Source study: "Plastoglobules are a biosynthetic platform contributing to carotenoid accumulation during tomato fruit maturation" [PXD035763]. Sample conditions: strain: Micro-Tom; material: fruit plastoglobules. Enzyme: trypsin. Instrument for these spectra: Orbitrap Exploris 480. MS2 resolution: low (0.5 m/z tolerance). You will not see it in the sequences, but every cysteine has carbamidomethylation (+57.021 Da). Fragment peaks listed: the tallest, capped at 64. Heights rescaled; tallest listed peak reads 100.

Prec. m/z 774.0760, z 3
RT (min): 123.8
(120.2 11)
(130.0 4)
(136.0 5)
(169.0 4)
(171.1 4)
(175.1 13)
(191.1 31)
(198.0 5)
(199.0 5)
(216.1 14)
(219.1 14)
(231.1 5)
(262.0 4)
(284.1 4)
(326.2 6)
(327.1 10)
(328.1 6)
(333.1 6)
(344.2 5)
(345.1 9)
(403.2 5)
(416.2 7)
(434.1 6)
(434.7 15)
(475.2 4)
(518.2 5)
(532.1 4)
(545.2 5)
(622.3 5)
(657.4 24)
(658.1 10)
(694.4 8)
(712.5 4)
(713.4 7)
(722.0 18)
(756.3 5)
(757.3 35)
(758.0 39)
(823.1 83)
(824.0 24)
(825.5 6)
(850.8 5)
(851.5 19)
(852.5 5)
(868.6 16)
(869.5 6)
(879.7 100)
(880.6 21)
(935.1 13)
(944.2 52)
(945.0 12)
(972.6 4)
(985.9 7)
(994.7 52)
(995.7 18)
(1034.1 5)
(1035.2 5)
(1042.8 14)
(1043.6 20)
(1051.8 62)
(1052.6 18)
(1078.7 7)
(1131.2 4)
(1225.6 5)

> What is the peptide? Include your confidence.
AFNTELMAEAFNIPVEIVRR
Reliability: 99%
Other contenders: nothing close

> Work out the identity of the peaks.
m/z 175.1: y1
m/z 216.1: y3^2
m/z 868.6: y7
m/z 434.7: y7^2
m/z 657.4: y11^2
m/z 722.0: y12^2
m/z 757.3: y13^2
m/z 823.1: y14^2
m/z 879.7: y15^2
m/z 944.2: y16^2
m/z 994.7: y17^2
m/z 1051.8: y18^2
m/z 219.1: b2
m/z 333.1: b3
m/z 434.1: b4
m/z 1225.6: b11
m/z 851.5: y7-NH3
m/z 935.1: y16-H2O^2
m/z 1042.8: y18-H2O^2
m/z 416.2: b4-H2O
m/z 545.2: b5-H2O
m/z 191.1: a2
m/z 120.2: immonium F
m/z 852.5: y7-NH3 M+1
m/z 869.5: y7 M+1

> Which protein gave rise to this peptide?
Cupin type-1 domain-containing protein (LOC101252924, A0A3Q7I4W4), residues 233 to 252.

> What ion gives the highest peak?
m/z 879.7 is assigned as y15^2, that is, the last 15 residues (LMAEAFNIPVEIVRR), charge 2+.